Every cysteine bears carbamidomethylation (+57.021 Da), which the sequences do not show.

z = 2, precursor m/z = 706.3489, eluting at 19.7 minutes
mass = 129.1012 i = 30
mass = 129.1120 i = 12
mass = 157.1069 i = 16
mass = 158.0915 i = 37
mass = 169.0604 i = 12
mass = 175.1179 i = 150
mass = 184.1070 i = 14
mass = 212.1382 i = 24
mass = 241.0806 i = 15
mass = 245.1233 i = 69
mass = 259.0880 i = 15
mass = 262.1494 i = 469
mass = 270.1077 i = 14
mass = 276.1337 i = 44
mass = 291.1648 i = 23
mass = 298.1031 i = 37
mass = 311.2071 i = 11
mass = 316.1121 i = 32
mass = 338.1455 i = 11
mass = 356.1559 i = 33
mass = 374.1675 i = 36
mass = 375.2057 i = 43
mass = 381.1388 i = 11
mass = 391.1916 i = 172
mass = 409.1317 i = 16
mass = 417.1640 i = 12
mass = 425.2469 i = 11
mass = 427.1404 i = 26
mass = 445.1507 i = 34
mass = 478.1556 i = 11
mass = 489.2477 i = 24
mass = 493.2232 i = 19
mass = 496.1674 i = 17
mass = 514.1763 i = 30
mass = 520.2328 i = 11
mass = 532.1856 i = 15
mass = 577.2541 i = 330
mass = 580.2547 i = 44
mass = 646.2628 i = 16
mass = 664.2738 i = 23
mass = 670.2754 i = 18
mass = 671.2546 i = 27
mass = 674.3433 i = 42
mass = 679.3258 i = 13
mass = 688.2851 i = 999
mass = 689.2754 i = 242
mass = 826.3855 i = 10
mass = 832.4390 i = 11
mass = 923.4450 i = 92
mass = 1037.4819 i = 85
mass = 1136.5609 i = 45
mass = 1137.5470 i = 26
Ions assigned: 291.1648 is y3; 493.2232 is y5; 580.2547 is y6; 679.3258 is y7; 826.3855 is y8; 923.4450 is y9; 1037.4819 is y10; 1136.5609 is y11; 276.1337 is b2; 375.2057 is b3; 489.2477 is b4; 832.4390 is b7; 129.1012 is y1-H2O; 212.1382 is b2-CH4SO; 311.2071 is b3-CH4SO; 425.2469 is b4-CH4SO; 674.3433 is parent-CH4SO 2+
Best hit: M(+15.99)KVNPFVSSDSGK
ID confidence: 0.90
PTMs: oxidation on M1
Molecular formula: C60H98N16O21S
Error: +1.4 ppm
Share of listed intensity explained: 16%
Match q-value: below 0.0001
Protein match: Large ribosomal subunit protein uL24 (rpl-26, Q19869)
Measured neutral mass: 1410.683 Da
Order not shown by the fragments: M1-K2, S9-D10, S11-K13

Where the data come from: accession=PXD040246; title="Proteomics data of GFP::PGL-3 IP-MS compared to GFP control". Biological source: Caenorhabditis elegans. Conditions of this sample: material: embryos; treatment: heat stress (26 °C); extract: GFP-Trap immunoprecipitation. Digest: trypsin. Acquisition details: instrument Orbitrap Exploris 480, fragmentation HCD.